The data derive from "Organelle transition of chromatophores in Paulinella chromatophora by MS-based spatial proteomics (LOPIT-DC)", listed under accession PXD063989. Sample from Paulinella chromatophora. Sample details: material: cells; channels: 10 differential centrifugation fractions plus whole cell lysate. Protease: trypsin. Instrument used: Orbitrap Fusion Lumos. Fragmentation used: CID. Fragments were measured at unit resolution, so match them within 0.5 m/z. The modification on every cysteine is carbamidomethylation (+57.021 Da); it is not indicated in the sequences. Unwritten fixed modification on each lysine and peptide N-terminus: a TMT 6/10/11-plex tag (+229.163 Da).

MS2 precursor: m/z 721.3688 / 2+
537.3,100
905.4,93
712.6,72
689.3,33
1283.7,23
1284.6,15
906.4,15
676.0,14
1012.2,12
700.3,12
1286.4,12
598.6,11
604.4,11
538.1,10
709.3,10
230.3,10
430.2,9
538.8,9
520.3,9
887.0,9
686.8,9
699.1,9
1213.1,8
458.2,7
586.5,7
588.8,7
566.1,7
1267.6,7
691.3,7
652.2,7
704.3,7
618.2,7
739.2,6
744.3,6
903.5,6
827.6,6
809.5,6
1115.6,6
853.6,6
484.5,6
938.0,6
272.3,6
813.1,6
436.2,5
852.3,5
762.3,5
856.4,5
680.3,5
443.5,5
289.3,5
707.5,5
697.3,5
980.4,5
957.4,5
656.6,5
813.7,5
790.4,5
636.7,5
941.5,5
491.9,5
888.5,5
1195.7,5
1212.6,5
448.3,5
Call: SLCLSDTFNR
Estimated confidence: 99%
PTMs: only the fixed ones
Theoretical neutral mass: 1440.7234 Da
Error: -0.2 ppm
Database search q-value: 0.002
Order not fixed by the main ion series: S1-L2, F8-N9
Peak labels: 430.2 = b2+, 436.2 = y3+, 520.3 = y4-NH3+, 537.3 = y4+, 538.1 = y4+ iso1, 652.2 = y5+, 712.6 = precursor-H2O++, 739.2 = y6+, 790.4 = b5+, 852.3 = y7+, 905.4 = b6+, 906.4 = b6+ iso1, 1012.2 = y8+, 1267.6 = b9+